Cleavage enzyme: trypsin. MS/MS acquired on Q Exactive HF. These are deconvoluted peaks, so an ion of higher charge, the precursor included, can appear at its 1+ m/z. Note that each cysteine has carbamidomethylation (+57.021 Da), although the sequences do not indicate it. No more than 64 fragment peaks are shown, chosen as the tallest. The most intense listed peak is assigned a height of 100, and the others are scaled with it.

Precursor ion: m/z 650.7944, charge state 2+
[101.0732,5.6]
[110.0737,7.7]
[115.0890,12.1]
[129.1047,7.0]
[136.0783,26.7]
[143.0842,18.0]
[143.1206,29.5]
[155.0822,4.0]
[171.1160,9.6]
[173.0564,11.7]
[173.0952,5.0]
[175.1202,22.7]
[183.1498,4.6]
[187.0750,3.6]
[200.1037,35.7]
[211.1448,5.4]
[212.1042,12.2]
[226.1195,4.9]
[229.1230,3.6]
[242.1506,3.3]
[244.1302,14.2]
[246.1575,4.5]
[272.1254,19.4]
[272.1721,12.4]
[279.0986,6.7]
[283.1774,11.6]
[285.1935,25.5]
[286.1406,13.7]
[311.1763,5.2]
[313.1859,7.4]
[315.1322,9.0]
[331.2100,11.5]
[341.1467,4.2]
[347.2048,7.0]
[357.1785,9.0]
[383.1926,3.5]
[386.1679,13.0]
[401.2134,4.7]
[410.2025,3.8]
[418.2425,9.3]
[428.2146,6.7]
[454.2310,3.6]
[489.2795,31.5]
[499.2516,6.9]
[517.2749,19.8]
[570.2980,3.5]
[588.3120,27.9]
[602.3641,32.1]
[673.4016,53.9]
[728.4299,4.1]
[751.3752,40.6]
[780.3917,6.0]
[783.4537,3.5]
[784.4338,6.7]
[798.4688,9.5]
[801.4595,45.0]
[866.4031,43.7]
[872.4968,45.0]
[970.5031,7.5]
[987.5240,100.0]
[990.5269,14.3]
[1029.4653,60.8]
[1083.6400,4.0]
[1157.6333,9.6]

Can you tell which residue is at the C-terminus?
R = arginine.

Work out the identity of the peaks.
175.1202 is y1, 331.2100 is y3, 517.2749 is y5, 588.3120 is y6, 751.3752 is y7, 866.4031 is y8, 1029.4653 is y9, 173.0564 is b2, 272.1254 is b3, 570.2980 is y6-H2O, 244.1302 is a3, 286.1406 is internal EGV, 315.1322 is internal AGEG, 136.0783 is Y immonium

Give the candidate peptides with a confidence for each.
{"DGVYDYAGEGVR": 0.99}